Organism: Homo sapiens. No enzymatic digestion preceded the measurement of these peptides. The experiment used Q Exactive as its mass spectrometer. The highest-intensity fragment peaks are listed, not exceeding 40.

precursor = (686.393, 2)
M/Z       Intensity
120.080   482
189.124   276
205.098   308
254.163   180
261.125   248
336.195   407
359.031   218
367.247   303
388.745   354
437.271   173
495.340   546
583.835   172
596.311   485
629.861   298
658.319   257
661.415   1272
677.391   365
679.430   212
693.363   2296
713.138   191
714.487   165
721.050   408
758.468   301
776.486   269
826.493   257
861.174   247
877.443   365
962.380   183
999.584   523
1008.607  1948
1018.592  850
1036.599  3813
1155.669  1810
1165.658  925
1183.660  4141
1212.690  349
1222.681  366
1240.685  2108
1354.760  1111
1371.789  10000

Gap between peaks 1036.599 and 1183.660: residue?
Observed 147.061, residue mass 147.068, matched to phenylalanine (F).

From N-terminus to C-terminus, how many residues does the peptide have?
Residues: 12.

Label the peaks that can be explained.
m/z 1371.79: prec+
m/z 1183.66: b10+
m/z 1036.60: b9+
m/z 693.36: y6+
m/z 1240.69: b11+
m/z 1008.61: a9+
m/z 1155.67: a10+
m/z 661.42: b6-H2O+
m/z 1165.66: b10-H2O+
m/z 1018.59: b9-H2O+
m/z 495.34: b4+
m/z 596.31: y5+
m/z 120.08: F immonium
m/z 336.20: y3+
m/z 1222.68: b11-H2O+
m/z 877.44: y8+
m/z 677.39: prec-H2O++
m/z 388.75: b7++
m/z 1212.69: a11+
m/z 205.10: internal FG
m/z 367.25: b3+
m/z 758.47: b7-H2O+
m/z 189.12: y2+
m/z 776.49: b7+
m/z 261.13: internal PY
m/z 679.43: b6+
m/z 254.16: b2+
m/z 437.27: b8++

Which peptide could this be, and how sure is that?
RPIKPSPPYFGL
Chance of being right: 99%

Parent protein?
CTP synthase 1 (CTPS1, P17812), residues 532 to 543.